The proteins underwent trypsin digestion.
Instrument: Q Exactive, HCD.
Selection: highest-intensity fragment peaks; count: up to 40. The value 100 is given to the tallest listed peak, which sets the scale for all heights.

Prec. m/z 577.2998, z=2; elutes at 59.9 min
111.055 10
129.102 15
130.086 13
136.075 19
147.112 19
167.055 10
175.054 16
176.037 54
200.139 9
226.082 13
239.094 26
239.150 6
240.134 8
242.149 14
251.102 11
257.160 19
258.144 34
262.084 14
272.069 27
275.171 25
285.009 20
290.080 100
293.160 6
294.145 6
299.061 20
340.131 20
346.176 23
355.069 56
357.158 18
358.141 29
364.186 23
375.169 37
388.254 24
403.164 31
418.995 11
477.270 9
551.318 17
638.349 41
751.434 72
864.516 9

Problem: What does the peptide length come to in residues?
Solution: 9 residues in total.

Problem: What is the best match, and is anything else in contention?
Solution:
#1 (fo)-M(ox)NILSYLQK: 90%

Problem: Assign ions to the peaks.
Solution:
m/z 147.11: y1 +K
m/z 275.17: y2 +Q
m/z 388.25: y3 +L
m/z 551.32: y4 +Y
m/z 638.35: y5 +S
m/z 751.43: y6 +L
m/z 864.52: y7 +I
m/z 176.04: b1 +(fo)-M(ox)
m/z 290.08: b2 +N
m/z 403.16: b3 +I
m/z 129.10: y1-H2O
m/z 130.09: y1-NH3
m/z 257.16: y2-H2O
m/z 258.14: y2-NH3
m/z 226.08: b2-CH4SO
m/z 272.07: b2-H2O
m/z 262.08: a2
m/z 375.17: a3
m/z 242.15: int. LQ
m/z 251.10: int. SY
m/z 346.18: int. LSY-H2O
m/z 364.19: int. LSY
m/z 477.27: int. ILSY
m/z 136.08: Y immonium

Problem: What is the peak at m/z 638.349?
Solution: That peak, m/z 638.349, is y5: the last 5 residues (SYLQK), charge 1+.

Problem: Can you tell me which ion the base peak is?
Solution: The m/z 290.080 peak is b2, meaning the first 2 residues (MN), charge 1+.

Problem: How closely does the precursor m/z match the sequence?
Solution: Computed m/z 577.2997, giving +0.1 ppm error.

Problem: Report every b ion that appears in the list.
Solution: b1, b2 and b3.